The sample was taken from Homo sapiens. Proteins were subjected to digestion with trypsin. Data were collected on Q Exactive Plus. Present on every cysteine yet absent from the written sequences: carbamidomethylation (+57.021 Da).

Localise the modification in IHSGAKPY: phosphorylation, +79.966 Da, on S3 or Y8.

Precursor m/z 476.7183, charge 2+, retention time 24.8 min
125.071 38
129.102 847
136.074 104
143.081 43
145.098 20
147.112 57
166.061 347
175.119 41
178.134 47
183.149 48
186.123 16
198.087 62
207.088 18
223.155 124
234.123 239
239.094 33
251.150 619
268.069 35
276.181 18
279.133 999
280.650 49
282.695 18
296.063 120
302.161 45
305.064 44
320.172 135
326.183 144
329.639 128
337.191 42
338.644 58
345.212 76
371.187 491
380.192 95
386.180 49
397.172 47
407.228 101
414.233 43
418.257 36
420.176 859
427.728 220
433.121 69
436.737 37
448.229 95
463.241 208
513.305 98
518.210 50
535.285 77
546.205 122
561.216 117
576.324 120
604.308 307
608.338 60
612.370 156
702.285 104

The site is S3, and the peptide is written IHS[+79.9663]GAKPY. Ion evidence (y2 at 279.133, y3 at 407.228 and b5 at 546.205) fits S3, not Y8.

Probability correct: 99%
Interpreted peaks:
mz,ion
279.13,y2
420.18,y7++
251.15,b2
371.19,y7-H3PO4++
604.31,y6-H3PO4
427.73,precursor-H3PO4++
320.17,b3-H3PO4
223.16,a2
546.21,b5
576.32,b6-H3PO4
296.06,internal S[+79.9663]GA
702.29,y6
136.07,imm. Y
407.23,y3
448.23,b5-H3PO4
535.29,y5
433.12,internal HS[+79.9663]GA
518.21,a5
386.18,b7++
305.06,internal HS[+79.9663]
337.19,b7-H3PO4++